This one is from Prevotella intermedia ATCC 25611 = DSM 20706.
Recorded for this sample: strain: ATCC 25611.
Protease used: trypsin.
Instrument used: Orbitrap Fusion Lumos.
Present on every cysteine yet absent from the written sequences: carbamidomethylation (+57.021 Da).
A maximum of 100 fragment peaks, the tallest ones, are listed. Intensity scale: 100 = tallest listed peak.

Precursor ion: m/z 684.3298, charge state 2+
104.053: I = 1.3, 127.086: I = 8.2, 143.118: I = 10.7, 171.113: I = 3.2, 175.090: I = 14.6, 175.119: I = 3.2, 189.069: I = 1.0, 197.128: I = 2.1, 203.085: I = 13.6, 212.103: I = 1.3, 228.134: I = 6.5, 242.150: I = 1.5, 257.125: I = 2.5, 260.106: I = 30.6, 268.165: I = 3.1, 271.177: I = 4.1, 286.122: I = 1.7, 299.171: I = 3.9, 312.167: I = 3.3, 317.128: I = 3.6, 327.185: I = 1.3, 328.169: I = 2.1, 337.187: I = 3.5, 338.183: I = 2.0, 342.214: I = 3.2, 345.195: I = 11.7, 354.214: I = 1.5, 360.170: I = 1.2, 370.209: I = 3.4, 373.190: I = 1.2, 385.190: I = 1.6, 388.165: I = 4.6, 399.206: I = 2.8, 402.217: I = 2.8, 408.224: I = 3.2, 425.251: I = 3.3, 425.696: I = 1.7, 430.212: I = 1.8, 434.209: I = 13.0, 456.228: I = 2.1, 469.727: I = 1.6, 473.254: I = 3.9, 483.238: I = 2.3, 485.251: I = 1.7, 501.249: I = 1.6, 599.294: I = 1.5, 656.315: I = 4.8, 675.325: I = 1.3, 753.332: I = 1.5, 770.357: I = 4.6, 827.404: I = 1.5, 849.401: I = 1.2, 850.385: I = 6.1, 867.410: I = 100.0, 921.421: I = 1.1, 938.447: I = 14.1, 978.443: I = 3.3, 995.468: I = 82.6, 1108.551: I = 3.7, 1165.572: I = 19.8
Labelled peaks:
y1 +R	175.12
y2 +Y	338.18
y3 +F	485.25
y4 +N	599.29
y5 +G	656.32
y6 +N	770.36
y7 +P	867.41
y7^2+	434.21
y8 +A	938.45
y8^2+	469.73
y9 +G	995.47
y10 +I	1108.55
y11 +G	1165.57
b2 +AM	203.09
b3 +G	260.11
b4 +I	373.19
b5 +G	430.21
b6 +A	501.25
y6-NH3	753.33
y7-NH3	850.39
y7-NH3^2+	425.70
y8-NH3	921.42
y9-NH3	978.44
b6-H2O	483.24
a2	175.09
a4	345.20
a5	402.22
a6	473.25
prec-H2O^2+	675.33
int(GI-CO)	143.12
int(GI)	171.11
int(MG)	189.07
int(PN)	212.10
int(GIG)	228.13
int(IGA)	242.15
int(GIGA)	299.17
immonium M	104.05
Best hit: AMGIGAPNGNFYR (prob. 99%)
Modifications: none
Matched intensity: 85%
Backbone bonds with an ion: 11 of 12
Neutral mass: 1366.645 Da
Stretches of unproven order: A1-M2